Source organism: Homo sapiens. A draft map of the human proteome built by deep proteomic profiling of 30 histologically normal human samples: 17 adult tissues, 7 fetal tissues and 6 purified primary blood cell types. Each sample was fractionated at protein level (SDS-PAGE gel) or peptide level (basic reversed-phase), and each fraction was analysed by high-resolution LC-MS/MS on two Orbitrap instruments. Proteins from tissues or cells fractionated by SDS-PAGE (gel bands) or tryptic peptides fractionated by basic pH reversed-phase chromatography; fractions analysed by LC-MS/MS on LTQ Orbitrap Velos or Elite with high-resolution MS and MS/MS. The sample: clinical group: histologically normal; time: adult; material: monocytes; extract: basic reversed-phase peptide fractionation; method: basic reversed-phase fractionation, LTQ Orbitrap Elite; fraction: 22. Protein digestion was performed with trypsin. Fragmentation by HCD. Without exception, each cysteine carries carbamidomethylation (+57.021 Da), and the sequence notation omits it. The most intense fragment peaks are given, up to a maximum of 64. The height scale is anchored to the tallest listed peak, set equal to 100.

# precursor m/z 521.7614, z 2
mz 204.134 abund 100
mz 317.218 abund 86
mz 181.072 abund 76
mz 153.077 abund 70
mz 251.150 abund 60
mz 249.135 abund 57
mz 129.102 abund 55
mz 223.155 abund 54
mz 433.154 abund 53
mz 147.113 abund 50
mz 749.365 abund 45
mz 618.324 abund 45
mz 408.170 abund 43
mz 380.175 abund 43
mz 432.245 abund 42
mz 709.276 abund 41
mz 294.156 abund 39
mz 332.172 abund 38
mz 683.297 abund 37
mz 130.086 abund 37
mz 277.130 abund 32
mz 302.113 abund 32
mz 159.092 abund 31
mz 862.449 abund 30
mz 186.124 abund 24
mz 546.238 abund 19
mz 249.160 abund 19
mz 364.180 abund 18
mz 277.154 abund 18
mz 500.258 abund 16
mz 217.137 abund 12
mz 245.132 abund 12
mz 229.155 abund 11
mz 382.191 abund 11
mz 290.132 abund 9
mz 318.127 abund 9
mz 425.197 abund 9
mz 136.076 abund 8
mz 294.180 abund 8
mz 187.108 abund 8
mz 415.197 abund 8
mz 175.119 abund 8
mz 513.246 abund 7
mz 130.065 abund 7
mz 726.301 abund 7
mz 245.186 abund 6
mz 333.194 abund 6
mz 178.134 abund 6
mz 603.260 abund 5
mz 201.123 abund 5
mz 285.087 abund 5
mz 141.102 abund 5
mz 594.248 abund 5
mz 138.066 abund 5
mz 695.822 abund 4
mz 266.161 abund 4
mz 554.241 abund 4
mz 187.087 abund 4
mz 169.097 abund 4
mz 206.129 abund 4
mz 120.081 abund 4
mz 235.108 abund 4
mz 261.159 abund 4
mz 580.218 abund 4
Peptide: [Carbamyl]-HLMWDLGK
Match probability: 99%
Mods: carbamylation on the N-terminus
Formula: C47H71N13O12S
Monoisotopic mass: 1041.5066 Da
Precursor error: +1.6 ppm
Matched intensity: 60%
Bonds covered: 7 of 7
From protein: Succinate dehydrogenase cytochrome b560 subunit, mitochondrial (SDHC, Q99643)
Location: 134-141
Taxon: Homo sapiens
Residues the ladder does not order: none
Peak assignments:
204.134 y2
317.218 y3
181.072 b1
153.077 a1
129.102 y1-H2O
433.154 internal MWD
147.113 y1
749.365 y6
618.324 y5
432.245 y4
294.156 b2
130.086 y1-NH3
302.113 internal WD
159.092 Imm-W
862.449 y7
186.124 y2-H2O
546.238 internal LMWD
217.137 internal LM-CO
245.132 internal LM
290.132 internal MW-CO
318.127 internal MW
425.197 b3
187.108 y2-NH3
415.197 internal WDL
513.246 prec-NH3++
726.301 b5
266.161 a2